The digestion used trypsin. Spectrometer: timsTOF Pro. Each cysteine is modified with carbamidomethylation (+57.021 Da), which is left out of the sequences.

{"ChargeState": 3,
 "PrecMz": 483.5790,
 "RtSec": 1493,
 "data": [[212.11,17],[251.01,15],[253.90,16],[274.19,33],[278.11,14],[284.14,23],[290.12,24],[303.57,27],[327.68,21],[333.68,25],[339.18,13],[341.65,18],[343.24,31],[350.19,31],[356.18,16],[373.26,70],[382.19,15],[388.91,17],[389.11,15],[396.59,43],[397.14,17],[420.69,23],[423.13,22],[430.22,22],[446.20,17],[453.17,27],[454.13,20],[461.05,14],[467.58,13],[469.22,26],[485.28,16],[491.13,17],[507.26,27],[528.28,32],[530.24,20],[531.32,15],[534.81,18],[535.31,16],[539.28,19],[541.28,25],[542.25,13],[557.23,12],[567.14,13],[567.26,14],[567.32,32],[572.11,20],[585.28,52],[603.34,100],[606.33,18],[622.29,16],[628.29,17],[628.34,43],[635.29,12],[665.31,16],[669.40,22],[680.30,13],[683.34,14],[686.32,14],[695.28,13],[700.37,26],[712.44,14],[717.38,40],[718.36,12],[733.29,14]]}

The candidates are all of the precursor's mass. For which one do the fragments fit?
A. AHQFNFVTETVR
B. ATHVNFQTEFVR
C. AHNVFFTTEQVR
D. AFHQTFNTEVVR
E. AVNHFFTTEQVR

Answer: D
Counting the matched b and y ions gives 1 for A, 1 for B, 1 for C, 6 for D and 1 for E.

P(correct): 99%
Assigned peaks: 274.19 (y2), 350.19 (y6-H2O++), 356.18 (b3), 373.26 (y3), 485.28 (y4-NH3), 530.24 (b9-NH3++), 567.26 (b5-H2O), 585.28 (b5), 603.34 (y5), 700.37 (y6-NH3), 717.38 (y6)